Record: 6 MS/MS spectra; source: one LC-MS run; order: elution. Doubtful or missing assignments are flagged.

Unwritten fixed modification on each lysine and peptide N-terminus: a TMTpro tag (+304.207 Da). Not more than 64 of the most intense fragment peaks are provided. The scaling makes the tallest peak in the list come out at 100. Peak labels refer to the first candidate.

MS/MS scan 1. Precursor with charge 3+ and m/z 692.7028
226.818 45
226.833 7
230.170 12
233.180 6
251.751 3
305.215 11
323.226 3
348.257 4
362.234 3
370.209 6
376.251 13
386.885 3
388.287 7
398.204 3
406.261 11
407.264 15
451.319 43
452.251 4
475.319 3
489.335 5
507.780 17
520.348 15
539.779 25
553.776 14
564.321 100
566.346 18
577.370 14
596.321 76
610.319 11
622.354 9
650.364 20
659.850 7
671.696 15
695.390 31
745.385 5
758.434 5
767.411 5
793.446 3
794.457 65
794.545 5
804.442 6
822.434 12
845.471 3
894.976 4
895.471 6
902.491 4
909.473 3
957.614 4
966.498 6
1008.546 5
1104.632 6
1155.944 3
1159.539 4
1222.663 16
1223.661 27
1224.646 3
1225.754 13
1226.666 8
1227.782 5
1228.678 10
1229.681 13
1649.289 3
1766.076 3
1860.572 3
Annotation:
| m/z | ion |
|---|---|
| 305.215 | whole tag |
| 451.319 | y(1) |
| 452.251 | b(1) |
| 566.346 | y(2) |
| 622.354 | b(3) |
| 695.390 | y(3) |
| 758.434 | b(5)-CH4SO |
| 822.434 | b(5) |
| 845.471 | b(6)-CH4SO |
| 902.491 | b(7)-CH4SO |
| 909.473 | b(6) |
| 966.498 | b(7) |
Proposed sequence: M[Oxidation]AVAESGMGIIEDK with an M+1 precursor
Reliability: 0.70

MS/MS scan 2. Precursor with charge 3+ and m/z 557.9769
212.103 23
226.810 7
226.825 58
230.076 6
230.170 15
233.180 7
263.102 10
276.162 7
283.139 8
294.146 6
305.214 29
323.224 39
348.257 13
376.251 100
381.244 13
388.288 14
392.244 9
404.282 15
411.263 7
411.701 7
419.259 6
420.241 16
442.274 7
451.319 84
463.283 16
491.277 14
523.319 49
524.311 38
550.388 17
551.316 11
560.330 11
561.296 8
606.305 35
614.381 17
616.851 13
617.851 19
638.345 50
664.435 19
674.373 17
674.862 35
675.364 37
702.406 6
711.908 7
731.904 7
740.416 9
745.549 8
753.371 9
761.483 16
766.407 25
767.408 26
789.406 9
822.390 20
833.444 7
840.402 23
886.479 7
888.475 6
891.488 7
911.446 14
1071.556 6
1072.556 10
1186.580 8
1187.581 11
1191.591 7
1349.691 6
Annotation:
| m/z | ion |
|---|---|
| 283.139 | internal-APN |
| 305.214 | whole tag |
| 381.244 | y(4)^2 |
| 392.244 | a(1) |
| 420.241 | b(1) |
| 451.319 | y(1) |
| 463.283 | a(2) |
| 491.277 | b(2) |
| 550.388 | y(2) |
| 606.305 | b(3) |
| 664.435 | y(3) |
| 753.371 | b(4) |
| 761.483 | y(4) |
| 822.390 | b(5)-H2O |
| 840.402 | b(5) |
| 911.446 | b(6) |
Proposed sequence: N[Deamidated]ADFSAPNVK
Reliability: 0.99
Calculated mass: 1670.9125 Da; Explained intensity: 29%; Bond coverage: 9 of 9; Source protein: DNA topoisomerase (ATP-hydrolyzing) (top6A, Q6MJB7); Organism: Bdellovibrio bacteriovorus

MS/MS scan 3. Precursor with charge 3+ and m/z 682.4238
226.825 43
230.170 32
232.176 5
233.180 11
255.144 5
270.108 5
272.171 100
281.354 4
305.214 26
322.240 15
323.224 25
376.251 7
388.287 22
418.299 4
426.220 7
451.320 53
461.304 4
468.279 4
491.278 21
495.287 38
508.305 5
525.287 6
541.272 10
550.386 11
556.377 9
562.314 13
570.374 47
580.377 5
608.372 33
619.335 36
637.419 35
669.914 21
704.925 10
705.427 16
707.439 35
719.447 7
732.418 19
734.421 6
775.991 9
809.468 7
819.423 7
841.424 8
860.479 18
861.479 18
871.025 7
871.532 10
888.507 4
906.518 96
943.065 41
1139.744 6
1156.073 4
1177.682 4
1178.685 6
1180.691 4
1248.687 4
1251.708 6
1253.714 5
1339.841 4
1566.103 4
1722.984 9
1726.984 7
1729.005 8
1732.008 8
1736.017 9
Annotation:
| m/z | ion |
|---|---|
| 270.108 | internal-PGD |
| 305.214 | whole tag |
| 451.320 | y(1) |
| 495.287 | b(1) |
| 550.386 | y(2) |
| 570.374 | b(4)^2 |
| 580.377 | a(2) |
| 608.372 | b(2) |
| 637.419 | y(3) |
| 669.914 | y(7)^2 |
| 704.925 | b(7)^2 |
| 705.427 | b(7)^2 isotope |
| 707.439 | b(3) |
| 719.447 | y(8)^2 |
| 775.991 | y(9)^2 |
| 809.468 | y(5) |
| 888.507 | y(6)-H2O |
| 906.518 | y(6) |
| 1139.744 | b(4) |
Proposed sequence: W[Trp->Kynurenin]LVKPGDSVK
Reliability: 0.90
Calculated mass: 2044.2502 Da; Explained intensity: 43%; Bond coverage: 8 of 9; Source protein: Dihydrolipoamide acetyltransferase component of pyruvate dehydrogenase complex (pdhC, Q6MPR6); Organism: Bdellovibrio bacteriovorus

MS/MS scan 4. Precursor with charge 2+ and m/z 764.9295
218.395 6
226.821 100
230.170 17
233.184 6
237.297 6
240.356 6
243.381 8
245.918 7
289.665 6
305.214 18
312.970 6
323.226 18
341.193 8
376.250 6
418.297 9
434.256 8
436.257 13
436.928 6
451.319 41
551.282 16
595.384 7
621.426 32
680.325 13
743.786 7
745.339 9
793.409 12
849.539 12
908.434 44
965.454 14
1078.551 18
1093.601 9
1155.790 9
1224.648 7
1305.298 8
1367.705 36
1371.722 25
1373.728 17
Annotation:
| m/z | ion |
|---|---|
| 305.214 | whole tag |
| 436.257 | b(1) |
| 451.319 | y(1) |
| 551.282 | b(2) |
| 621.426 | y(3) |
| 680.325 | b(3) |
| 793.409 | b(4) |
| 849.539 | y(5) |
| 908.434 | b(5) |
| 965.454 | b(6) |
| 1078.551 | b(7) |
| 1093.601 | y(7) |
Proposed sequence: MN[Deamidated]ELDGIK
Reliability: 0.99
Calculated mass: 1527.8464 Da; Explained intensity: 41%; Bond coverage: 7 of 7

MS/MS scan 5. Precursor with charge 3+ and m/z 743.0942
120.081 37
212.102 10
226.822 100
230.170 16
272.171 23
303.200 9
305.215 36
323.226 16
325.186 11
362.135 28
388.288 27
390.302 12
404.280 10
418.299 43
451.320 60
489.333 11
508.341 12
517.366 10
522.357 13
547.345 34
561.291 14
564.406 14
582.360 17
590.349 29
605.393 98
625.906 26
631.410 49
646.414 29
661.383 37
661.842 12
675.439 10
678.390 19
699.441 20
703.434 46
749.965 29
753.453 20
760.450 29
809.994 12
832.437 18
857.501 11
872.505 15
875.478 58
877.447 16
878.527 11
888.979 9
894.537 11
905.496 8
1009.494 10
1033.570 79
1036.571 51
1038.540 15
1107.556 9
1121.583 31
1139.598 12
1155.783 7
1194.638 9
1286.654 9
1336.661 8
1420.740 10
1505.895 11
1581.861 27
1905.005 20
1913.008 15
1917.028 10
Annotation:
| m/z | ion |
|---|---|
| 305.215 | whole tag |
| 390.302 | a(1) |
| 418.299 | b(1) |
| 451.320 | y(1) |
| 547.345 | b(2) |
| 564.406 | y(2) |
| 646.414 | b(3) |
| 675.439 | y(3)-H2O |
| 678.390 | y(9)^2 |
| 872.505 | b(5) |
| 905.496 | y(13)^2 |
| 1581.861 | y(11) |
Proposed sequence: IEVPEIGEEVIEIK plus a sodium ion in place of a proton (+21.982 Da), site not determined
Reliability: 0.40

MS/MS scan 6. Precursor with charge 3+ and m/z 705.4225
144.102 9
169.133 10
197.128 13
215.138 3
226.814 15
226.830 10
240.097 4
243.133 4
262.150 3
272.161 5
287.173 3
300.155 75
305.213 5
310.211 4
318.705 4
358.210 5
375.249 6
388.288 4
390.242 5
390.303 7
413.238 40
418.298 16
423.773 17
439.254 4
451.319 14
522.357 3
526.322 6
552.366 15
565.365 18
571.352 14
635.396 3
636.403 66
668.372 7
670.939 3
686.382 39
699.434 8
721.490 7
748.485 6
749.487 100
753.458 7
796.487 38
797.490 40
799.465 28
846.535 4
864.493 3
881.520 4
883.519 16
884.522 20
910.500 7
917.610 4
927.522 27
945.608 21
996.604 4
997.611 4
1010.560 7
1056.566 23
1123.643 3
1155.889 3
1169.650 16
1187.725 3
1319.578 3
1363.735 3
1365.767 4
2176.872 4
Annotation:
| m/z | ion |
|---|---|
| 169.133 | internal-PV-CO |
| 197.128 | internal-PV |
| 215.138 | internal-IE-CO |
| 243.133 | internal-IE |
| 262.150 | y(2) |
| 305.213 | whole tag |
| 310.211 | internal-LPV |
| 358.210 | y(3)-NH3 |
| 390.303 | a(1) |
| 418.298 | b(1) |
| 439.254 | internal-PVIE |
| 565.365 | b(2) |
| 571.352 | y(5) |
| 636.403 | b(3) |
| 668.372 | y(6)-H2O |
| 686.382 | y(6) |
| 721.490 | a(4) |
| 749.487 | b(4) |
| 799.465 | y(7) |
| 846.535 | b(5) |
| 910.500 | y(8)-NH3 |
| 917.610 | a(6) |
| 927.522 | y(8) |
| 945.608 | b(6) |
| 1056.566 | y(9) |
| 1169.650 | y(10) |
| 1187.725 | b(8) |
| 1365.767 | y(12) |
Proposed sequence: IFALPVIEQIS[Formyl]PVLSR
Reliability: 0.90
Calculated mass: 2113.2472 Da; Explained intensity: 53%; Bond coverage: 12 of 15

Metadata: The proteins underwent trypsin digestion. Tandem mass spectra were obtained on Orbitrap Fusion Lumos.